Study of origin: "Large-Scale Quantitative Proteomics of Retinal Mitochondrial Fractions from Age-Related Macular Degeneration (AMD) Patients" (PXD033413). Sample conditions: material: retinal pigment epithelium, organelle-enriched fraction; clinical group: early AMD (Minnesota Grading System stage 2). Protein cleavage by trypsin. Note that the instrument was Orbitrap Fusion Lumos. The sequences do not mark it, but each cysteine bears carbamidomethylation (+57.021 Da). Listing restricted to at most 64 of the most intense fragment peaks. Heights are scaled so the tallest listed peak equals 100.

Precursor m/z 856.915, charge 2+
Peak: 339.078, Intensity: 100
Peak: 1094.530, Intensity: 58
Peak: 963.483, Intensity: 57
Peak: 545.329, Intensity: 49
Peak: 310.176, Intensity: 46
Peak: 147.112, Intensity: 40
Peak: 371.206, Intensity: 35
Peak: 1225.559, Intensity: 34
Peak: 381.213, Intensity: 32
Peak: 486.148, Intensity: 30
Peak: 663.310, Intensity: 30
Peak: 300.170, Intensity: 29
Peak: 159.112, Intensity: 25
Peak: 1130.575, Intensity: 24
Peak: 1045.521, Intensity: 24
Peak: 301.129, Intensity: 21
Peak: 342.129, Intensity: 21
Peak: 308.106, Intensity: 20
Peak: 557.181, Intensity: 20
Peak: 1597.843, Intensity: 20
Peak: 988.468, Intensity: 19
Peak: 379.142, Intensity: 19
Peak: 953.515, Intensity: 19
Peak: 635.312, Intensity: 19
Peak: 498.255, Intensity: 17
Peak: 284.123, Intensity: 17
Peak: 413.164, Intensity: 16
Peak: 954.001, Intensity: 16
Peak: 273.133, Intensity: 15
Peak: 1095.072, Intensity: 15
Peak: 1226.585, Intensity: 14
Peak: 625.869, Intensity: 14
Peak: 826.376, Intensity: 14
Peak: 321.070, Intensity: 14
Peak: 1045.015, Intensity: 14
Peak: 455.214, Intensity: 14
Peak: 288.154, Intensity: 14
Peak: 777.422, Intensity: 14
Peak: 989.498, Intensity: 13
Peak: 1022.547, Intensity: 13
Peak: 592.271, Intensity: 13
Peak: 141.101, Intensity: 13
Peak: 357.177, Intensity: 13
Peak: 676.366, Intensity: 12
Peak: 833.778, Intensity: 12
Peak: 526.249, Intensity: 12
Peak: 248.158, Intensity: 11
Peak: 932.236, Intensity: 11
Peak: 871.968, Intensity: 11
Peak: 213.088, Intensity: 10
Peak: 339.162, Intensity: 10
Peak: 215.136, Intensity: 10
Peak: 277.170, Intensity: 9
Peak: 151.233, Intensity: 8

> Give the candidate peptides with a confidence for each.
SVTSLMMGETMPSITK (confidence 0.99)

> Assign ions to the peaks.
y(1) (147.112) | a(2) (159.112) | y(2) (248.158) | b(3) (288.154) | b(4)-18 (357.177) | y(5) (545.329) | y(6) (676.366) | y(7) (777.422) | y(9) (963.483) | y(10) (1094.530) | y(11) (1225.559)